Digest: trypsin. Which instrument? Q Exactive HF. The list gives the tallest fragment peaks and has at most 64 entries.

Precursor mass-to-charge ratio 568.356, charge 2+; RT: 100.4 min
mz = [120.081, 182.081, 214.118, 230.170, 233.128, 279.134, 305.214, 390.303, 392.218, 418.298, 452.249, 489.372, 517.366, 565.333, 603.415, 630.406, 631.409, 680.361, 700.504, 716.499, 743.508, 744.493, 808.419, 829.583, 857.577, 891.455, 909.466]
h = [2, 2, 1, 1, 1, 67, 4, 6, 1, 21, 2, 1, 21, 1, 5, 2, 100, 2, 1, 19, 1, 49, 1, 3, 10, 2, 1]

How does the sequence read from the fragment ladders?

The precursor sits at m/z 568.356 with charge 2+, so the neutral mass is 1134.697 Da.

y ladder (C-terminus first), start = water + proton (19.018):
y1 182.081: +163.063 = Y
y2 279.134: +97.053 = P
y3 392.218: +113.084 = L/I
Subtract the last y ion from the whole peptide (MH+): 743.49 = an unread stretch

With a proton (1.007) as the starting point, the b ladder from the N-terminus reads:
b1 418.298: +417.291 = L/I with the terminal +304.21
b2 517.366: +99.068 = V
b3 631.409: +114.043 = N
b4 744.493: +113.084 = L/I
b5 857.577: +113.084 = L/I
(MH+ - H2O) less the final b ion: 260.12 = a gap that fits L/I + M(+15.99), or P + Y (order open)

The sequence assigned to this spectrum is [+304.2071]-LVNILPY, and its computed mass is 1134.697 Da. These steps cannot tell L from I.

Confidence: 99%
Matched peaks:
631.409 → b3
279.134 → y2
744.493 → b4
418.298 → b1
517.366 → b2
716.499 → a4
857.577 → b5
390.303 → a1
603.415 → a3
305.214 → intact tag
829.583 → a5
182.081 → y1
214.118 → VN internal
489.372 → a2
392.218 → y3